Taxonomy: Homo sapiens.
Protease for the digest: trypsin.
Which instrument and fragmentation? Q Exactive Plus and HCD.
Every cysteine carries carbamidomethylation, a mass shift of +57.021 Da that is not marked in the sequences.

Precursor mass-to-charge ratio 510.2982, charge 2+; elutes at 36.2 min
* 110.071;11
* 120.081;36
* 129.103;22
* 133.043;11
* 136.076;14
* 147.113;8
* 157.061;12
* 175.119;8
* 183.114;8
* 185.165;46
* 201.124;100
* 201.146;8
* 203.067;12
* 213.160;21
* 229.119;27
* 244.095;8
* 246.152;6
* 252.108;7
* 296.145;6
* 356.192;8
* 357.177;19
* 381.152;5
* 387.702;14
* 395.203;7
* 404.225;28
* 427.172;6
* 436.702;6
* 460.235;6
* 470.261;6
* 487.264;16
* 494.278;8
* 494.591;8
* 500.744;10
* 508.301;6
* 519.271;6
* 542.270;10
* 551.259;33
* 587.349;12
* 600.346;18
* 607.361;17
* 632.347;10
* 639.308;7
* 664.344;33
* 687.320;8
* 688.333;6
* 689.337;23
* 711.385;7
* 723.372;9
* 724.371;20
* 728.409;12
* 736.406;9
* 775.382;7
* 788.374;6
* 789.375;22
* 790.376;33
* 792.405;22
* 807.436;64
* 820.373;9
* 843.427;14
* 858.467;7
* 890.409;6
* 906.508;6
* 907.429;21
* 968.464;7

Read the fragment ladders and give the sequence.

The precursor appears at m/z 510.2982 with charge 2+; its neutral mass is 1018.582 Da.

y ladder (C-terminus first), start = water + proton (19.018):
y1 175.119: +156.101 = R
y3 395.203: +220.084 = a gap that fits G + Y (order open)
y4 494.278: +99.075 = V
y5 607.361: +113.083 = L/I
y6 736.406: +129.045 = E
y7 807.436: +71.030 = A
y8 906.508: +99.072 = V
Step from the last y ion to MH+: 113.08 = L/I

The steps fix LVAELV[220.084]R, where a mass stands for residues that they leave open. Each L may be isoleucine.

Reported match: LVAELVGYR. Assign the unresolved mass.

GY weighs 220.085, for the gap of 220.084.
Calculated mass 1018.581 Da; observed 1018.582 Da.

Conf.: 0.99
Fragment matches: 136.076 (imm(Y)), 175.119 (y1), 185.165 (a2), 213.160 (b2), 395.203 (y3), 404.225 (y7++), 494.278 (y4), 607.361 (y5), 736.406 (y6), 807.436 (y7), 906.508 (y8)